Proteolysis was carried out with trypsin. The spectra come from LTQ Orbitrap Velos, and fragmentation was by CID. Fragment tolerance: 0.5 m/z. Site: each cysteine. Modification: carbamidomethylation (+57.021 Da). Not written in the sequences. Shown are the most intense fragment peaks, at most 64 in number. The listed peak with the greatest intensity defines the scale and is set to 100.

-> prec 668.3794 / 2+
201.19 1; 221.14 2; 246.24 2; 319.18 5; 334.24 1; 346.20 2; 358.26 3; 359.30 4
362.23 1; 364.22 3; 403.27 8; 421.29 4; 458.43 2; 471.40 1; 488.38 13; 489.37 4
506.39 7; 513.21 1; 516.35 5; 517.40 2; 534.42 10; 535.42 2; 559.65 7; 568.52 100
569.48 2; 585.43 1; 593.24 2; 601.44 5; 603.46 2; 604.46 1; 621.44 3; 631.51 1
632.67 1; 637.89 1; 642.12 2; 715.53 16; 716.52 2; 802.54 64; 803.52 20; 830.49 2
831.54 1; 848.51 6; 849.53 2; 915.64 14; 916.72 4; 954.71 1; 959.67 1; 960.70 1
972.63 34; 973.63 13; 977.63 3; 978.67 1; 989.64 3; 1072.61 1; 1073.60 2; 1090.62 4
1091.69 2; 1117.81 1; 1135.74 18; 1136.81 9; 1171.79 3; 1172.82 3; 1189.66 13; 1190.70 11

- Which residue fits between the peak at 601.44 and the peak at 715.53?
  Observed difference: 114.09. Matching residue: asparagine (N). Residue mass: 114.04.

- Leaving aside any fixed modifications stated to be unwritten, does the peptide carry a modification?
  No, none.

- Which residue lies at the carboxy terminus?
  Lysine, i.e. K.

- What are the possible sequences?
  - SLYGLSNLELVK [99%]

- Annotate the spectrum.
  246.24 y2 +VK, 359.30 y3 +L, 488.38 y4 +E, 601.44 y5 +L, 715.53 y6 +N, 358.26 y6 2+, 802.54 y7 +S, 915.64 y8 +L, 972.63 y9 +G, 1135.74 y10 +Y, 568.52 y10 2+, 364.22 b3 +SLY, 421.29 b4 +G, 534.42 b5 +L, 621.44 b6 +S, 848.51 b8 +NL, 977.63 b9 +E, 1090.62 b10 +L, 1189.66 b11 +V, 403.27 b4-H2O, 516.35 b5-H2O, 830.49 b8-H2O, 1073.60 b10-NH3, 1171.79 b11-H2O, 1172.82 b11-NH3, 506.39 a5, 489.37 y4 13C, 517.40 b5-H2O 13C, 535.42 b5 13C, 716.52 y6 13C, 803.52 y7 13C, 849.53 b8 13C, 916.72 y8 13C, 973.63 y9 13C, 978.67 b9 13C, 1091.69 b10 13C, 1136.81 y10 13C, 1190.70 b11 13C

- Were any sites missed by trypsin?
  The peptide contains none.

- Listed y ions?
  y2, y3, y4, y5, y6, y7, y8, y9 and y10.